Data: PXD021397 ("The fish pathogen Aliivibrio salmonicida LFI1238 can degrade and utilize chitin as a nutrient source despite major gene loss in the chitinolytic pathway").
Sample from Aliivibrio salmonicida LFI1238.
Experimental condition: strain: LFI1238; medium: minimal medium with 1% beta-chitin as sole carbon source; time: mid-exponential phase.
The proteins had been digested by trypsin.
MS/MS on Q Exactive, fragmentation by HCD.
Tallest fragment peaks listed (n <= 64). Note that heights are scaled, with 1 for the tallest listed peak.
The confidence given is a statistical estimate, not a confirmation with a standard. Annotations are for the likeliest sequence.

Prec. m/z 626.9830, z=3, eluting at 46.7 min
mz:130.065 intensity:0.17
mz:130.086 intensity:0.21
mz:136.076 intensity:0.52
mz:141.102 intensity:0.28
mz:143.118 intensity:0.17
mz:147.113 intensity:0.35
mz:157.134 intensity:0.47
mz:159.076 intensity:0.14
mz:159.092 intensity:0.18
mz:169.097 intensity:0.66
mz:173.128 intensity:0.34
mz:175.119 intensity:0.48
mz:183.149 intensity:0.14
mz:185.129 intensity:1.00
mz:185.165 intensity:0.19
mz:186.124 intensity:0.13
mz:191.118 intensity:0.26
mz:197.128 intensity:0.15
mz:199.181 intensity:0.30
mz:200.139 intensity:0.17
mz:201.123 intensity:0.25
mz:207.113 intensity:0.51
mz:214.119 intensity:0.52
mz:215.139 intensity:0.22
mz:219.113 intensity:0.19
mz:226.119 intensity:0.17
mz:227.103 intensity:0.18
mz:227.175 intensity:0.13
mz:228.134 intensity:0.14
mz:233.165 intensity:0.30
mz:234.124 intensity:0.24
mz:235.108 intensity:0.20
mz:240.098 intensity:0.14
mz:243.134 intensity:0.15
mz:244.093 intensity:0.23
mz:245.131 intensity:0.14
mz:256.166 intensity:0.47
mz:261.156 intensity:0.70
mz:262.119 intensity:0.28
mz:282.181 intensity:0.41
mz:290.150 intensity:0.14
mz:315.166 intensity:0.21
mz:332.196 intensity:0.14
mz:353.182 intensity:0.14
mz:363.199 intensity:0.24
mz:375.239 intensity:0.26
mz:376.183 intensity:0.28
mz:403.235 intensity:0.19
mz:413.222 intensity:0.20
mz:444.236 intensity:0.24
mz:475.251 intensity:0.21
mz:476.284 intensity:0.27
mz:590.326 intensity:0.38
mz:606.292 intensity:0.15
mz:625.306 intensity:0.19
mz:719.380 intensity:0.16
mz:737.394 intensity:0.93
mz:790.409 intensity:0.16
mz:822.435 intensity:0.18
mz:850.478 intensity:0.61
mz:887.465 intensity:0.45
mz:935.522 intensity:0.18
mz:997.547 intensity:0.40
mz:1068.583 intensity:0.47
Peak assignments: 175.119 [y1 +R]; 214.119 [b3 +GGV]; 606.292 [y4-NH3]; 186.124 [a3]; 136.076 [imm Y]; 159.092 [imm W]
Possible identities:
1. GGVVIEPM[+15.9949]LTDQWYVR: 60%
2. anything else: 40%
Observed mass: 1877.927 Da